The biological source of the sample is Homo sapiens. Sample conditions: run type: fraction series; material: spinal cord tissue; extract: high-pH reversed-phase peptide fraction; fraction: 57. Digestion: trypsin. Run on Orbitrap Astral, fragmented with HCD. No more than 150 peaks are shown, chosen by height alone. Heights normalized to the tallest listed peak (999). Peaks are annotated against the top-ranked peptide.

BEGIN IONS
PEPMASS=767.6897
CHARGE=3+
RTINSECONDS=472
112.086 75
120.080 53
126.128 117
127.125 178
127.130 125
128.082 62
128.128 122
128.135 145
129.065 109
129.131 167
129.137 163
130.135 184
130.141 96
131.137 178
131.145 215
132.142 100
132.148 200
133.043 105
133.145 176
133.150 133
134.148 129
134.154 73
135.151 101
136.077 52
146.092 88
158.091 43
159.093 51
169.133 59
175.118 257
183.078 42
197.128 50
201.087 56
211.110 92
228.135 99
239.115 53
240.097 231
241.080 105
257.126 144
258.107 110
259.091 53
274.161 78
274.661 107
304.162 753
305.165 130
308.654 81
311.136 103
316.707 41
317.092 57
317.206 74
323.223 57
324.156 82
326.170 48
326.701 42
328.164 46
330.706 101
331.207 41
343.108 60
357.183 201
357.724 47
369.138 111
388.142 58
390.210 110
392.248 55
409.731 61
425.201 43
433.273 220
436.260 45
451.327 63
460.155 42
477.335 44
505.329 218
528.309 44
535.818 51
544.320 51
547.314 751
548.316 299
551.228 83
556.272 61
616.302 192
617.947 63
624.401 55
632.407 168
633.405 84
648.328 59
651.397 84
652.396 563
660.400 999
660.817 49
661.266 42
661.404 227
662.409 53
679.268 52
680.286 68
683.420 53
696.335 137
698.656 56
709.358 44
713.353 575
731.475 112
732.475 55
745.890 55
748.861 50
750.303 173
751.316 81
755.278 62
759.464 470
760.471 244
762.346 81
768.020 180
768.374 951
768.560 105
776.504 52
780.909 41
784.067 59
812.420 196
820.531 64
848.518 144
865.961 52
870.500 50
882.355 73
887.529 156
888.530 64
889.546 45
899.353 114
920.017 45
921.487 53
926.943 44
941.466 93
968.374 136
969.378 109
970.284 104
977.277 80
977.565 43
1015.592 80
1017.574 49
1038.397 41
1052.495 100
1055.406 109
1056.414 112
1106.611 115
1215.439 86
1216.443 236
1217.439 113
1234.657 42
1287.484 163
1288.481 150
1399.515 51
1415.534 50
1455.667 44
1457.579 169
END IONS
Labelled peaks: b3+ = 660.40 | y2+ = 304.16 | b2+ = 547.31 | b4+ = 759.46 | b2+ isotope = 548.32 | y1+ = 175.12 | b4+ isotope = 760.47 | b3+ isotope = 661.40 | b1+ = 433.27 | tag reporter = 131.15 | tag reporter = 132.15 | tag reporter = 130.14 | tag reporter = 131.14 | tag reporter = 127.13 | tag reporter = 133.15 | y6+ = 750.30 | a3+ = 632.41 | tag reporter = 129.13 | tag reporter = 129.14 | b5+ = 887.53 | tag reporter = 128.14 | y8+ = 968.37 | tag reporter = 133.15 | y2+ isotope = 305.17 | tag reporter = 134.15 | tag reporter = 127.13 | tag reporter = 128.13 | tag reporter = 126.13 | y9+ isotope = 1056.41 | a4+ = 731.48 | y9+ = 1055.41 | y8+ isotope = 969.38 | immonium C(cam) = 133.04 | tag reporter = 135.15 | tag reporter = 132.14 | tag reporter = 130.14 | y10+ = 1215.44 | a3+ isotope = 633.41 | b6+ = 1015.59 | immonium R-NH3 = 112.09 | tag reporter = 134.15 | b5+ isotope = 888.53 | a4+ isotope = 732.48 | b3+ 2nd isotope = 662.41 | y5+ = 679.27 | b5-NH3+ = 870.50 | y1-NH3+ = 158.09 | y5-H2O+ = 661.27 | y9-NH3+ = 1038.40
Plausible peptides:
1) [TMTpro]-QNLVQQAC[Carbamidomethyl]SSMAEMDER, probability 99%
Modified residues: a TMTpro tag on the N-terminus and carbamidomethylation on C8 | Error: -2.0 ppm | Explained intensity: 47% | Bond coverage: 13 of 16 | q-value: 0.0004 | Organism: Homo sapiens | Stretches of unproven order: S10-M11, E13-D15